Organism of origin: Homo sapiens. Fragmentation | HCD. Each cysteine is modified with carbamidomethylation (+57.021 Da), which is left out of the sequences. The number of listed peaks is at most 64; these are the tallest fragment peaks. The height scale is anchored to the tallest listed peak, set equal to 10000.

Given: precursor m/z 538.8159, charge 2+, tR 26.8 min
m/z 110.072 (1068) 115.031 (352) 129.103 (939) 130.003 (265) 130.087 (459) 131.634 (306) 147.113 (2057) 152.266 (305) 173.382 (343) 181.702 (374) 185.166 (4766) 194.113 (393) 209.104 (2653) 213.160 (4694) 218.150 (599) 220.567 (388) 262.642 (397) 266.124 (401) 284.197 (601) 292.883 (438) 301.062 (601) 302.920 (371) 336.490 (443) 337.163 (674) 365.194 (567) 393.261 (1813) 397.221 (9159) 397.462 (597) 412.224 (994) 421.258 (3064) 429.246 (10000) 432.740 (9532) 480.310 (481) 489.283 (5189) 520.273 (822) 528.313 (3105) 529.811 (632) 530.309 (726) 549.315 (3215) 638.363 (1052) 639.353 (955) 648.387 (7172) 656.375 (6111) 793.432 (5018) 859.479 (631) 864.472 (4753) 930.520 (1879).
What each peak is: 147.113 is y1 +K; 218.150 is y2 +A; 429.246 is y4 +PN; 528.313 is y5 +V; 656.375 is y6 +Q; 793.432 is y7 +H; 397.221 is y7++; 864.472 is y8 +A; 432.740 is y8++; 489.283 is y9++ +L; 213.160 is b2 +VL; 284.197 is b3 +A; 421.258 is b4 +H; 549.315 is b5 +Q; 648.387 is b6 +V; 859.479 is b8 +PN; 930.520 is b9 +A; 129.103 is y1-H2O; 130.087 is y1-NH3; 412.224 is y4-NH3; 639.353 is y6-NH3; 185.166 is a2; 393.261 is a4; 529.811 is p-H2O++; 209.104 is internal AH; 266.124 is internal HQ; 337.163 is internal AHQ; 365.194 is internal HQV; 110.072 is imm. H; 530.309 is p-H2O++ M+1
Match: VLAHQVPNAK
Confidence: secure, 99%
Also possible: none
Modified residues: none; Monoisotopic mass: 1075.6138 Da; Cleavages seen: 8 of 9; From protein: Ribosome biogenesis protein NOP53 (NOP53, Q9NZM5); Residues: 134-143; Measured neutral mass: 1075.617 Da; Residues whose order the peaks leave open: P7-N8